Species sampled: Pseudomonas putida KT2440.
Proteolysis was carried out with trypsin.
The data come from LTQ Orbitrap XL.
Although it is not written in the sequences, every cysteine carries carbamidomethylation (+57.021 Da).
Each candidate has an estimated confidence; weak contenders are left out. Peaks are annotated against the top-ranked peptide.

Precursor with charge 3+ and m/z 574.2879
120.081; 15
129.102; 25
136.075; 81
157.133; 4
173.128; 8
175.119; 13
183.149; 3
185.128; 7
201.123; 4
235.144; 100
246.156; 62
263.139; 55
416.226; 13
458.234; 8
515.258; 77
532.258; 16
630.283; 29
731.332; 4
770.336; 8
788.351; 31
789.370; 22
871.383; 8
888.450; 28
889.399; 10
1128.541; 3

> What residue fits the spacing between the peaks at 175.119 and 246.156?
The gap is 71.037, which matches alanine (A), residue mass 71.037.

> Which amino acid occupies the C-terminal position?
R (arginine).

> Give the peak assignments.
y1+ 175.119 | y2+ 246.156 | y4+ 458.234 | y5+ 515.258 | y6+ 630.283 | y7+ 731.332 | y8+ 788.351 | y9+ 889.399 | b2+ 263.139 | y8-H2O+ 770.336 | y9-H2O+ 871.383 | a2+ 235.144 | internal LA-CO 157.133 | internal LA 185.128 | imm. Y 136.075

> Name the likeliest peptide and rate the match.
VYLAQSGLTGTDGPDAR, almost certain

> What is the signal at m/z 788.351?
The ion observed at m/z 788.351 is y8+. It represents the last 8 residues (GTDGPDAR), charge 1+.

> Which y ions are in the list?
y1, y2, y4, y5, y6, y7, y8 and y9.